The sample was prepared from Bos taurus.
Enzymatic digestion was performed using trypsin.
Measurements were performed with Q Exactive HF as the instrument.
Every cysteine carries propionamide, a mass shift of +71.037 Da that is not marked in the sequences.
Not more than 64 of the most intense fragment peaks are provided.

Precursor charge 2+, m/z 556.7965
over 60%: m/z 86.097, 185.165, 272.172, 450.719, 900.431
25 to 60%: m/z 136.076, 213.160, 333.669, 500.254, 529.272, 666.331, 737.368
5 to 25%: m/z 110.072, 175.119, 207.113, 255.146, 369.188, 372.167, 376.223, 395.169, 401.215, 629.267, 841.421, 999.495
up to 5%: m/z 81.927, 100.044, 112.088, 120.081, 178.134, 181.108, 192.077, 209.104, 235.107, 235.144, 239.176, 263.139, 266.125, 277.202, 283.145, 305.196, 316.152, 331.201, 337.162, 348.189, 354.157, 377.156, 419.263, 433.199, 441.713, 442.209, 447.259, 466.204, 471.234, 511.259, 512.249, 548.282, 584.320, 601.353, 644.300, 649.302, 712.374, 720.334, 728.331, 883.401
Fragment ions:
y1 +R 175.12
y2 +P 272.17
y3 +E 401.22
y4 +Q 529.27
y5 +H 666.33
y5(2+) 333.67
y6 +A 737.37
y6(2+) 369.19
y7 +Y 900.43
y7(2+) 450.72
y8 +V 999.50
y8(2+) 500.25
b2 +IV 213.16
b3 +Y 376.22
b4 +A 447.26
b5 +H 584.32
b6 +Q 712.37
b7 +E 841.42
y2-NH3 255.15
y4-H2O 511.26
y4-NH3 512.25
y5-NH3 649.30
y7-NH3 883.40
y7-H2O(2+) 441.71
y7-NH3(2+) 442.21
a2 185.17
a4 419.26
precursor-NH3(2+) 548.28
internal AH-CO 181.11
internal YA-CO 207.11
internal AH 209.10
internal YA 235.11
internal VY-CO 235.14
internal VY 263.14
internal HQ 266.13
internal AHQ 337.16
internal YAH 372.17
internal HQE-H2O 377.16
internal HQE 395.17
internal AHQE 466.20
internal VYAH 471.23
imm L/I 86.10
imm H 110.07
imm R-NH3 112.09
imm Y 136.08
Top hit: IVYAHQEPR
Est. probability: 99%
Close rivals: none found
Mods: none
Monoisotopic mass: 1111.5774 Da
Mass error: +0.9 ppm
Intensity explained: 94%
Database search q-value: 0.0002
Protein match: Ribosyldihydronicotinamide dehydrogenase [quinone] (NQO2, Q3SZT2)
Location: 8-16
Taxon: Bos taurus
Observed mass: 1111.578 Da
Termini: one end was not made by the enzyme